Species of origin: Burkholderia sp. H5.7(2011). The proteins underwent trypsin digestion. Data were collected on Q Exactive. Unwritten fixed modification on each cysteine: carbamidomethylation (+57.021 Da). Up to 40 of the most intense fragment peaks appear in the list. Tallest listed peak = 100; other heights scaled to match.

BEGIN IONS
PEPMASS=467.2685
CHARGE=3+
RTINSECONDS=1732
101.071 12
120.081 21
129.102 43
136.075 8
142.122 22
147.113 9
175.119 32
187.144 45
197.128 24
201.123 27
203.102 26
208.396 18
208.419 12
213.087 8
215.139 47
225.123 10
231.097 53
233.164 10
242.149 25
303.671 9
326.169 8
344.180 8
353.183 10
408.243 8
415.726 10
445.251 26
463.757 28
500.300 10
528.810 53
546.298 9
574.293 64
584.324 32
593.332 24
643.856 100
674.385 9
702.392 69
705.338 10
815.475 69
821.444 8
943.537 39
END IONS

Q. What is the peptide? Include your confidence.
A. ITELQLKEQAAR, probability 0.99

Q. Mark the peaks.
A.
imm(Q) 101.071
y1 175.119
a2 187.144
b2-H2O 197.128
internal-TE-CO 203.102
internal-TE-H2O 213.087
b2 215.139
internal-TE 231.097
internal-LQ 242.149
b3-H2O 326.169
b3 344.180
y7++ 408.243
y4 445.251
y8-NH3++ 463.757
y9++ 528.810
y5 574.293
y10-H2O++ 584.324
y10++ 593.332
y11++ 643.856
y6 702.392
y7 815.475
y8 943.537